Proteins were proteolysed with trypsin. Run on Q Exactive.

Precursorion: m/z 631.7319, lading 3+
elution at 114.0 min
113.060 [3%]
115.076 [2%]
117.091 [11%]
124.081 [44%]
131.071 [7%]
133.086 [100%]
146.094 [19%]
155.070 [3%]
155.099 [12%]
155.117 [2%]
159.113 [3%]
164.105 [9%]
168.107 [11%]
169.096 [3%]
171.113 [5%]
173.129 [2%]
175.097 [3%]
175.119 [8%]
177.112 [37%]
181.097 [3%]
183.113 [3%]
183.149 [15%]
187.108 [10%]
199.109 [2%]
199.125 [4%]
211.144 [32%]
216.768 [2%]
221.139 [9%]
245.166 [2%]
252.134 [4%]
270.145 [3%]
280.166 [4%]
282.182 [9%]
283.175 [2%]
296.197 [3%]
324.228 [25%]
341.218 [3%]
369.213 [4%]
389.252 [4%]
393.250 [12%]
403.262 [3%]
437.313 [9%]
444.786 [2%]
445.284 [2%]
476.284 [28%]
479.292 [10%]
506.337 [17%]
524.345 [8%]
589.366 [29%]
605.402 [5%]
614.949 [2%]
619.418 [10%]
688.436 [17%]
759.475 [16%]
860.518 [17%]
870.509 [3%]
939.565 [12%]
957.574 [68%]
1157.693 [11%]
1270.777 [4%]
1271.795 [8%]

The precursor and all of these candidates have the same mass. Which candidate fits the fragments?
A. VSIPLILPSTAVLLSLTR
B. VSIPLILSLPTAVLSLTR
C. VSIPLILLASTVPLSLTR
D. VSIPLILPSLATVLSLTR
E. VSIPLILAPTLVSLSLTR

Option B, VSIPLILSLPTAVLSLTR. The matched b and y ions number 7 for A, 12 for B, 8 for C, 9 for D and 8 for E.

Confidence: 99%
Peak labels:
mz,ion
159.113,a2+
169.096,b2-H2O+
175.119,y1+
187.108,b2+
252.134,internal-PTA-H2O
270.145,internal-PTA
282.182,b3-H2O+
324.228,internal-IPL
369.213,internal-PTAV
389.252,y3+
437.313,internal-IPLI
476.284,y4+
479.292,y9++
524.345,internal-PLILS
589.366,y5+
605.402,b6-H2O+
688.436,y6+
759.475,y7+
860.518,y8+
939.565,y9-H2O+
957.574,y9+
1157.693,y11+
1270.777,y12+